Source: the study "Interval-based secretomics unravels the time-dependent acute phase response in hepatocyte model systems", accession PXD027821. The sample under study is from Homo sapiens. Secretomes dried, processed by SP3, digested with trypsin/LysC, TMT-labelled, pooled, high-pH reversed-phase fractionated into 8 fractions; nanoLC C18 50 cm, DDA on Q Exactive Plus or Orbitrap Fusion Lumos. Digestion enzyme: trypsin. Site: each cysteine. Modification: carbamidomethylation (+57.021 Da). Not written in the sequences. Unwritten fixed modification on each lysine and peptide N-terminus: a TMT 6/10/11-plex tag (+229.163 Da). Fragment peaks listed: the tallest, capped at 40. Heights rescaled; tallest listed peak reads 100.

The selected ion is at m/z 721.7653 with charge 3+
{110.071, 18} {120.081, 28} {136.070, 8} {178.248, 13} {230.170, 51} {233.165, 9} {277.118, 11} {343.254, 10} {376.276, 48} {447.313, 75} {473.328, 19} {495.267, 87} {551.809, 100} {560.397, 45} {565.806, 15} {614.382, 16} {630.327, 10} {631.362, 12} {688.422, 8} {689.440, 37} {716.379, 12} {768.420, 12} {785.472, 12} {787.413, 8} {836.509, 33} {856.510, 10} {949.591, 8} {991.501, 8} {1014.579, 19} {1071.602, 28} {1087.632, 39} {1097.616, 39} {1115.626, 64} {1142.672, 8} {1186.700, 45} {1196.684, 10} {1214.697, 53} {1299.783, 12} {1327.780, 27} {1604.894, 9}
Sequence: IRDLETGTVLFEIAK
Reliability: almost certain
Chemical formula: C93[13C]8H169N21[15N]2O28 | Share of listed intensity explained: 63% | Cleavages seen: 11 of 14 | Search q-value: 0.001 | Protein match: Protein unc-119 homolog B (UNC119B, A6NIH7)
Peak annotations:
{110.071, 18}(?) {120.081, 28}(imm F) {136.070, 8}(?) {178.248, 13}(?) {230.170, 51}(cleaved tag) {233.165, 9}(?) {277.118, 11}(int. FE) {343.254, 10}(b1) {376.276, 48}(y1) {447.313, 75}(y2) {473.328, 19}(?) {495.267, 87}(?) {551.809, 100}(?) {560.397, 45}(y3) {565.806, 15}(?) {614.382, 16}(b3) {630.327, 10}(?) {631.362, 12}(?) {688.422, 8}(?) {689.440, 37}(y4) {716.379, 12}(?) {768.420, 12}(?) {785.472, 12}(?) {787.413, 8}(?) {836.509, 33}(y5) {856.510, 10}(b5) {949.591, 8}(y6) {991.501, 8}(?) {1014.579, 19}(b7) {1071.602, 28}(?) {1087.632, 39}(a8) {1097.616, 39}(b8-H2O) {1115.626, 64}(b8) {1142.672, 8}(?) {1186.700, 45}(a9) {1196.684, 10}(b9-H2O) {1214.697, 53}(b9) {1299.783, 12}(a10) {1327.780, 27}(b10) {1604.894, 9}(?)